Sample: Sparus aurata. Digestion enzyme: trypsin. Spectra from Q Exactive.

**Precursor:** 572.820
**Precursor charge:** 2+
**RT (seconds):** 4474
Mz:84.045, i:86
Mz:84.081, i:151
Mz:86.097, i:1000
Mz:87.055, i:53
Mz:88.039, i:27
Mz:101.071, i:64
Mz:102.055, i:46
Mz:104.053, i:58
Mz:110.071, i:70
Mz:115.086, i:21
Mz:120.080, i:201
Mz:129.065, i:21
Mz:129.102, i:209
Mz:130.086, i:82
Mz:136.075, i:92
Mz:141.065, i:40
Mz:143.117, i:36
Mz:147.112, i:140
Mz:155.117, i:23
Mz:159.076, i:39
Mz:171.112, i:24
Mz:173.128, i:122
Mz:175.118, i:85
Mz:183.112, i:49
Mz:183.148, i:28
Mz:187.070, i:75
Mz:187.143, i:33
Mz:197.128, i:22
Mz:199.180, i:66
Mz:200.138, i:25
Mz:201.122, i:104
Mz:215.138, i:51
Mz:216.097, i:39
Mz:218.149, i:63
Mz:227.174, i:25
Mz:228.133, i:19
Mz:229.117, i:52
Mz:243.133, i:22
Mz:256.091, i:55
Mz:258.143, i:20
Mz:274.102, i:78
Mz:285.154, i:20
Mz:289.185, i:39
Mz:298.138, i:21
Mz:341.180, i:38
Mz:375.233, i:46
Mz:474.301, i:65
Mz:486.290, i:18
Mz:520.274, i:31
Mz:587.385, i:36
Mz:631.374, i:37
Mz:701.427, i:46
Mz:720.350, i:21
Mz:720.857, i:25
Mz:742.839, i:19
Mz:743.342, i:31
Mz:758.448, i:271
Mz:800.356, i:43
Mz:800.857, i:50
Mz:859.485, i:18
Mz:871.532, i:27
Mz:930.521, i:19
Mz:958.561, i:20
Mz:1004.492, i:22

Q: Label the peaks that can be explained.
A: 175.118 y1+ +R; 375.233 y3+ +TV; 474.301 y4+ +V; 587.385 y5+ +L; 701.427 y6+ +N; 758.448 y7+ +G; 871.532 y8+ +I; 958.561 y9+ +S; 187.070 b2+ +AD; 274.102 b3+ +S; 256.091 b3-H2O+; 159.076 a2+; 143.117 internal IG-CO; 171.112 internal IG; 173.128 internal SI-CO; 183.112 internal SI-H2O; 200.138 internal NL-CO; 201.122 internal SI; 228.133 internal NL; 258.143 internal SIG; 285.154 internal IGN; 86.097 imm(L/I); 87.055 imm(N); 88.039 imm(D)

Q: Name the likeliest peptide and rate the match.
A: {"ADSIGNLVTVR": "99%"}

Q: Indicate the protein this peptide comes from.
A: DNA replication licensing factor MCM7 (MCM7, A0A671XX92), residues 155 to 165.

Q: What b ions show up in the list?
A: b2 and b3.